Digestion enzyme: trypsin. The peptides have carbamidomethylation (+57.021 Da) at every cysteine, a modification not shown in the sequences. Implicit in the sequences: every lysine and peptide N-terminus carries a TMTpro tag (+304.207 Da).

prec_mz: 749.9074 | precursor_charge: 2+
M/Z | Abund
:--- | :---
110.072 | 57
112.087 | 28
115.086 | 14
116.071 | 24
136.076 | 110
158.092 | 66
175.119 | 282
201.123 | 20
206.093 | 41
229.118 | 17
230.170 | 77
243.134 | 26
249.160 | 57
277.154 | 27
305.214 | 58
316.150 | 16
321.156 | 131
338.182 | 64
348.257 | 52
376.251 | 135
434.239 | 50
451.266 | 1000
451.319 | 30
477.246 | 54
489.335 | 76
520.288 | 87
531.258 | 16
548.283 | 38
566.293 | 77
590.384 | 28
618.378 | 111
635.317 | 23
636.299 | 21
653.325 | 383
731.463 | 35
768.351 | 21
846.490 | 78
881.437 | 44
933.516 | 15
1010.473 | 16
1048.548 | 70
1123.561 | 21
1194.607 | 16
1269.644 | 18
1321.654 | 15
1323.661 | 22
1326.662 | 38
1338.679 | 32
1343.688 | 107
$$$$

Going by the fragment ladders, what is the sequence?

With m/z 749.9074 and charge 2+, the precursor has a neutral mass of 1497.800 Da.

y series, C-terminal end first, starting from the mass of water plus a proton (19.018):
y1 175.119: +156.101 = R
y2 338.182: +163.063 = Y
y3 451.266: +113.084 = L/I
y4 566.293: +115.027 = tentatively D
y5 653.325: +87.032 = S
y6 768.351: +115.026 = D
y7 881.437: +113.086 = L/I
y8 1010.473: +129.036 = E
y9 1123.561: +113.088 = L/I
Intact peptide (MH+) less the final y ion: 375.25 = A with the terminal +304.21

b series, reading in from the N-terminus, initial value a proton (1.007):
b1 376.251: +375.244 = A with the terminal +304.21
b2 489.335: +113.084 = L/I
b3 618.378: +129.043 = E
b4 731.463: +113.085 = L/I
b5 846.490: +115.027 = D
b6 933.516: +87.026 = S
b7 1048.548: +115.032 = tentatively D
Taking water and the last b ion from MH+ leaves 432.25 = a stretch that the mass alone does not identify

The steps fix ALELDS{115.032}LYR, where a mass stands for residues that they leave open. L is written for L/I.

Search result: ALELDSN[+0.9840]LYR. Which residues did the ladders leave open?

115.032 Da is N[+0.9840], whose residues add up to 115.027.
The peptide's calculated mass is 1497.800 Da.

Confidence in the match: very high, 99%
Peak annotations: 112.087 is immonium R-NH3 | 136.076 is immonium Y | 158.092 is y1-NH3 | 175.119 is y1 | 201.123 is internal-LD-CO | 229.118 is internal-LD | 243.134 is internal-LE | 249.160 is internal-LY-CO | 277.154 is internal-LY | 305.214 is cleaved tag | 316.150 is internal-LDS | 321.156 is y2-NH3 | 338.182 is y2 | 348.257 is a1 | 376.251 is b1 | 434.239 is y3-NH3 | 451.266 is y3 | 489.335 is b2 | 548.283 is y4-H2O | 566.293 is y4 | 590.384 is a3 | 618.378 is b3 | 635.317 is y5-H2O | 636.299 is y5-NH3 | 653.325 is y5 | 731.463 is b4 | 768.351 is y6 | 846.490 is b5 | 881.437 is y7 | 933.516 is b6 | 1010.473 is y8 | 1048.548 is b7 | 1123.561 is y9